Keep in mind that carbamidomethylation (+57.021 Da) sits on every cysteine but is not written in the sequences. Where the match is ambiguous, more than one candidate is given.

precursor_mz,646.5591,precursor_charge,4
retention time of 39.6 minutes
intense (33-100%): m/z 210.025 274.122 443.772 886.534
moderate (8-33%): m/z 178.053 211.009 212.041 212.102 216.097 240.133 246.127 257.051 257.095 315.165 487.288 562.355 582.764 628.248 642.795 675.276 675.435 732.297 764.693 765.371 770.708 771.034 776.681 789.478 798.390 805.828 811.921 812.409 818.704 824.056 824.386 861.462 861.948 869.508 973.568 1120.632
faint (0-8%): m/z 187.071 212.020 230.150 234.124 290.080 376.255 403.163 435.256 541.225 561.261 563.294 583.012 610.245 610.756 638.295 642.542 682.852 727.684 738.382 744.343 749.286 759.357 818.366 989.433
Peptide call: LCEGKEGSQCAENFSPNLSVTKK
Chance of being right: 0.99
Modified residues: only the fixed ones | Precursor mass error: -1.2 ppm | Backbone bonds with an ion: 13 of 22 | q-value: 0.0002 | From protein: Zinc finger protein 791 (ZNF791, Q3KP31) | Protein's organism: Homo sapiens | Neutral mass: 2582.207 Da | Residues whose order the peaks leave open: G4-Q9, C10-A11, S19-V20, T21-K23
Matched peaks: 187.07 (int. EG), 212.10 (int. PN), 216.10 (int. SQ), 230.15 (int. TK), 246.13 (a2), 274.12 (b2), 290.08 (int. CE), 315.17 (int. EGK), 376.26 (y3), 403.16 (b3), 435.26 (y8-NH3++), 443.77 (y8++), 487.29 (y9++), 562.36 (y5), 610.76 (b11++), 675.28 (b12++), 675.44 (y6), 727.68 (y20+++), 732.30 (b13++), 770.71 (y21+++), 789.48 (y7), 805.83 (b14++), 824.06 (y22+++), 824.39 (y22+++ 13C), 869.51 (y8-NH3), 886.53 (y8), 973.57 (y9), 989.43 (b9), 1120.63 (y10)

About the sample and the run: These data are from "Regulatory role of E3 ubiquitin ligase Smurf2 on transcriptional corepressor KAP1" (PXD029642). The biological material was derived from Homo sapiens. Sample details: strain: HEK293T; material: cells; genotype: FLAG-KAP1 overexpression. The proteins underwent trypsin digestion. How were the spectra acquired? On Q Exactive, using HCD.